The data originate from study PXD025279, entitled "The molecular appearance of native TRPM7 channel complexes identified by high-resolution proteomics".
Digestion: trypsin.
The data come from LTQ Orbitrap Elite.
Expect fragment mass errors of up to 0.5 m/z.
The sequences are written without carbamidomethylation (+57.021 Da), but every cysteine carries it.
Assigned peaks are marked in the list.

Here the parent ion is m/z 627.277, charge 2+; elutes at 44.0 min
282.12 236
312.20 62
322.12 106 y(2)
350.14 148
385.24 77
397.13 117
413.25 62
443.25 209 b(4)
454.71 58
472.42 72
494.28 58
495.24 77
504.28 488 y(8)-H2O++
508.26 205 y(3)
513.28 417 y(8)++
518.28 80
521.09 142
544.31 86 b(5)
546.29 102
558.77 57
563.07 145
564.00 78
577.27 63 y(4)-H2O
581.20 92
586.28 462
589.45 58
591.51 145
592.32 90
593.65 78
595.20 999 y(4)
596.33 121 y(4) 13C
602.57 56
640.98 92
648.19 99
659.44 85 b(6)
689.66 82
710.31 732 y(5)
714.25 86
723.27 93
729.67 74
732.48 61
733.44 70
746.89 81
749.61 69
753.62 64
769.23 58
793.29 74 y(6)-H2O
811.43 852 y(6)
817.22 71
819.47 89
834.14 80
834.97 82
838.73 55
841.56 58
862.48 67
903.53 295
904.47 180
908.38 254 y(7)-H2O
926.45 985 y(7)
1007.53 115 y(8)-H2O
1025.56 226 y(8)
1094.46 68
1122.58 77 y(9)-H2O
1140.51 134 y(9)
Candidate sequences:
1) LS[Formyl]VDTDSWM[Oxidation]R (confidence 0.75)
2) [Formyl]-LSVDTDSWM[Oxidation]R (confidence 0.15)
These differ only in where the modification sits.
Measured neutral mass: 1252.539 Da